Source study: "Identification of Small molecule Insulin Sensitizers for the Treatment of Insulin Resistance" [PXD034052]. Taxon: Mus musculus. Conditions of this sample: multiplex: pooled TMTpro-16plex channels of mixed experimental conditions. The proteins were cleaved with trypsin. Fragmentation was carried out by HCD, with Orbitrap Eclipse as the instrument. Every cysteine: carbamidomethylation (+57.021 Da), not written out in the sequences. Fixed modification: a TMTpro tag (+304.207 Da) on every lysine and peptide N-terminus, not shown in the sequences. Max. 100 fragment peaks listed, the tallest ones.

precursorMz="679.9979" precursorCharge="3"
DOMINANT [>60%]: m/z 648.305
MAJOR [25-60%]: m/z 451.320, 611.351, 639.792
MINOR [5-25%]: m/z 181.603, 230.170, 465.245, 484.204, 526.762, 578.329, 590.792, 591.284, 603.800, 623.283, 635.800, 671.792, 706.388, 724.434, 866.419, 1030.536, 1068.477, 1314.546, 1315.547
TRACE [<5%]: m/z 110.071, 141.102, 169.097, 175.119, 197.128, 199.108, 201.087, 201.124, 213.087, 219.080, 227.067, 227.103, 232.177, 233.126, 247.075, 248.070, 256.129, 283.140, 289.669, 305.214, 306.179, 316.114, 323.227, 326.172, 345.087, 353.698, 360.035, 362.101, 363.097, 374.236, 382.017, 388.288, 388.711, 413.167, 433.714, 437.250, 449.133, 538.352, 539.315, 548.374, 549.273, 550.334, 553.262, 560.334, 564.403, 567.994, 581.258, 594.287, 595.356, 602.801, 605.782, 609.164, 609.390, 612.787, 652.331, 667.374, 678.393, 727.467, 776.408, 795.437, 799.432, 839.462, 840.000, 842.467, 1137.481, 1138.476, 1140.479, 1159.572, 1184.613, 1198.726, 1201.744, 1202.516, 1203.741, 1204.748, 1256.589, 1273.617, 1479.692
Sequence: CLQCSDMDLCK
Certainty: 0.99
Modifications: only the fixed ones; Chemical formula: C70[13C]14H142N18[15N]4O27S4; Theoretical neutral mass: 2036.9649 Da; Intensity explained: 33%; Backbone bonds with an ion: 9 of 10; Protein match: Zinc finger ZZ-type and EF-hand domain-containing protein 1 (Zzef1, Q5SSH7); Neutral mass: 2036.972 Da; Residues whose order the peaks leave open: S5-D6
Ion assignments: intact tag at 305.214, y2^2 at 306.179, int. CSD-H2O at 345.087, int. DMD at 362.101, int. CSD at 363.097, a1 at 437.250, int. SDMD at 449.133, y1 at 451.320, b1 at 465.245, a2 at 550.334, b2 at 578.329, y2 at 611.351, a3 at 678.393, b3 at 706.388, y3 at 724.434, y4 at 839.462, b4 at 866.419, b6 at 1068.477, b8 at 1314.546, b8+i at 1315.547